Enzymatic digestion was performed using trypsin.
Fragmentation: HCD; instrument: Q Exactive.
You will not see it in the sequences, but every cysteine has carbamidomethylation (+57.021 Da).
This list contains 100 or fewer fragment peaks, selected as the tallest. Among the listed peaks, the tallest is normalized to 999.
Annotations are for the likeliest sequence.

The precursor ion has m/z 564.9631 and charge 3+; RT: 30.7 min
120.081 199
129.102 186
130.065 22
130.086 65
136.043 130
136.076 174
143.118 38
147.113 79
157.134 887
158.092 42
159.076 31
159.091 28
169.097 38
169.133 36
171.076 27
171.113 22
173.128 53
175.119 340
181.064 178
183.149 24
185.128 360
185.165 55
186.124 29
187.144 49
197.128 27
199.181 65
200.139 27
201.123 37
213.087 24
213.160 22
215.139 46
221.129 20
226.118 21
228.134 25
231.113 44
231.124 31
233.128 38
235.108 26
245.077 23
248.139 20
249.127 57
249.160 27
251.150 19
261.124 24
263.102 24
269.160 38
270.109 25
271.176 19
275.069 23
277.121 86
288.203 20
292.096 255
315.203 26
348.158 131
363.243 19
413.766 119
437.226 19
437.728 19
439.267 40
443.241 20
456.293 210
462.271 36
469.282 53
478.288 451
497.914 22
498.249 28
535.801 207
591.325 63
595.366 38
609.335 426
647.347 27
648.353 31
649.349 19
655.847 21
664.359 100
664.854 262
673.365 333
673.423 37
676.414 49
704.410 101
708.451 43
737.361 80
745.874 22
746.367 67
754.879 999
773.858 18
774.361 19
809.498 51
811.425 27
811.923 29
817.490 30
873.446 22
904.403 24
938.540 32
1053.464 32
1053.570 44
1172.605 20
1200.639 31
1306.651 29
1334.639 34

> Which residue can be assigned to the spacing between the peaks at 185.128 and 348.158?
That is a gap of 163.030, so it matches methionine (M) with dioxidation (residue mass 163.030).

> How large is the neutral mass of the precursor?
Using (m/z − 1.00728) × 3, the mass is 1691.867 Da.

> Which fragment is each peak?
{"y1 +R": 175.12, "y2 +L": 288.20, "y4 +PA": 456.29, "y6(2+) +LR": 363.24, "y7(2+) +T": 413.77, "y8(2+) +E": 478.29, "y9(2+) +D": 535.80, "y10(2+) +F": 609.34, "y11(2+) +Q": 673.37, "y12(2+) +M(diox)": 754.88, "y13(2+) +L": 811.43, "b2 +AL": 185.13, "b3 +M(diox)": 348.16, "b11": 1334.64, "y1-NH3": 158.09, "y2-NH3": 271.18, "y4-NH3": 439.27, "y5-NH3": 595.37, "y6-NH3": 708.45, "y7-NH3": 809.50, "y8-NH3": 938.54, "y8-H2O(2+)": 469.28, "y9-NH3": 1053.57, "y10-NH3": 1200.64, "y11-H2O(2+)": 664.36, "y11-NH3(2+)": 664.85, "y12-H2O(2+)": 745.87, "y12-NH3(2+)": 746.37, "a2": 157.13, "a11": 1306.65, "int(PA)": 169.10, "int(TL-CO)": 187.14, "int(TL-H2O)": 197.13, "int(TL)": 215.14, "int(FD-CO)": 235.11, "int(DE)": 245.08, "int(LM(diox)-CO)": 249.13, "int(FD)": 263.10, "int(LM(diox))": 277.12, "int(M(diox)Q)": 292.10, "imm(F)": 120.08, "y13(2+) isotope": 811.92}

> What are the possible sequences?
ALM(diox)QFDETLRPALR (good)

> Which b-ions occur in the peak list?
b2, b3 and b11.

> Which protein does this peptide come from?
Small ribosomal subunit protein uS9 (rpsI, B6ELJ4), residues 86 to 99.

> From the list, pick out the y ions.
y1, y2, y4, y6, y7, y8, y9, y10, y11, y12 and y13.

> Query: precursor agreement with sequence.
Calculated m/z: 564.9628; error: +0.6 ppm.